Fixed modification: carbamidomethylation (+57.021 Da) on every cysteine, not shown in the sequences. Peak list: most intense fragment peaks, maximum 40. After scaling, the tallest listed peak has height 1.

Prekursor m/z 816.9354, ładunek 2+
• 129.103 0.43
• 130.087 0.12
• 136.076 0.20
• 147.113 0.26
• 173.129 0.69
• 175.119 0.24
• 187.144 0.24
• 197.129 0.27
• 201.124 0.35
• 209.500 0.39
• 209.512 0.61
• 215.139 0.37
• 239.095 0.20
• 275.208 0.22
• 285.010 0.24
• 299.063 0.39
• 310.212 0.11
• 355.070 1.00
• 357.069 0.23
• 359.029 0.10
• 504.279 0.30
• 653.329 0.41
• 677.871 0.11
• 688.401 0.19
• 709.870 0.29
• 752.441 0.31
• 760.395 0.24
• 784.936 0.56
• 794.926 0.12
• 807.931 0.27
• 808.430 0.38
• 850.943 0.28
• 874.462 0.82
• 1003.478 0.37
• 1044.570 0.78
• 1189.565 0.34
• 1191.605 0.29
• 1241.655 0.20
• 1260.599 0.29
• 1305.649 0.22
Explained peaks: 129.103 [y1-H2O+], 130.087 [y1-NH3+], 147.113 [y1+], 187.144 [a2+], 197.129 [b2-H2O+], 215.139 [b2+], 275.208 [y2+], 310.212 [b3-H2O+], 504.279 [y4+], 653.329 [y12++], 677.871 [y13-CH4SO++], 688.401 [y6+], 709.870 [y13++], 760.395 [y14++], 784.936 [p-CH4SO++], 807.931 [p-H2O++], 808.430 [p-NH3++], 874.462 [y8+], 1044.570 [y10+], 1191.605 [y11+], 1241.655 [y12-CH4SO+], 1305.649 [y12+]
First choice: ITLNM[+15.9949]GLGEAINDKK
Conf.: secure, 99%
Formula: C69H121N19O24S | Calculated mass: 1631.8553 Da | Precursor error: +0.6 ppm | Share of listed intensity explained: 53% | Source protein: Large ribosomal subunit protein uL5 (rplE, Q0K631) | Position in protein: 35-49 | Species: Cupriavidus necator | Order taken from the database: G6-L7, G8-E9, A10-I11, N12-D13

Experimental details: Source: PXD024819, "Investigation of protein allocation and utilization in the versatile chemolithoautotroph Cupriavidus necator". The sample derives from Cupriavidus necator H16. Recorded for this sample: strain: H16 (DSM 428); genome: GCA_000009285.2; material: whole cells; setting: chemostat steady state; medium: minimal medium, ammonium limitation (fructose carbon source); dilution rate: 0.20 per hour. The peptides come from proteins digested with trypsin. Fragmentation: HCD; instrument: Q Exactive HF.